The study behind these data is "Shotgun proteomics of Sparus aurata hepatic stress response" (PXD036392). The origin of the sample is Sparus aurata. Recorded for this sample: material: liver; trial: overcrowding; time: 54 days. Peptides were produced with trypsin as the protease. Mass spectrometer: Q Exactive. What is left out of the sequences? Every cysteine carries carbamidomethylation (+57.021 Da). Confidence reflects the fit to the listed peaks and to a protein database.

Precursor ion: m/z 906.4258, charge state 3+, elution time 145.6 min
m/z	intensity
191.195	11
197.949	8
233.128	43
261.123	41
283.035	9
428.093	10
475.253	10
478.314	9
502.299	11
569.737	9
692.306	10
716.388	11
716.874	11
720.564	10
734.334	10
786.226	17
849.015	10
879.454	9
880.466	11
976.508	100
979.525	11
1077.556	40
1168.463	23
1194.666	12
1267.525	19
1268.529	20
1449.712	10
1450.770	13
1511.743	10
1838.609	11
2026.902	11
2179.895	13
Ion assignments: y(4) 502.299, y(6) 716.388, y(7) 879.454, y(8) 976.508, y(9) 1077.556, y(12) 1450.770, b(9) 1168.463, b(10) 1267.525, y(12)-H2O++ 716.874, internal PY-CO 233.128, internal PY 261.123, internal PYLT 475.253, b(10) iso1 1268.529
Suggested sequence: DMWTKFDEDVPYLTPYVDEVVR - 0.90
Modified residues: none
Calculated mass: 2716.2731 Da
Mass error: -6.4 ppm
Bond coverage: 7 of 21
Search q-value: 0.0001
Source protein: Cytochrome b-c1 complex subunit 7 (UQCRB, A0A0F6MX25)
Taxon: Sparus aurata
Observed mass: 2716.256 Da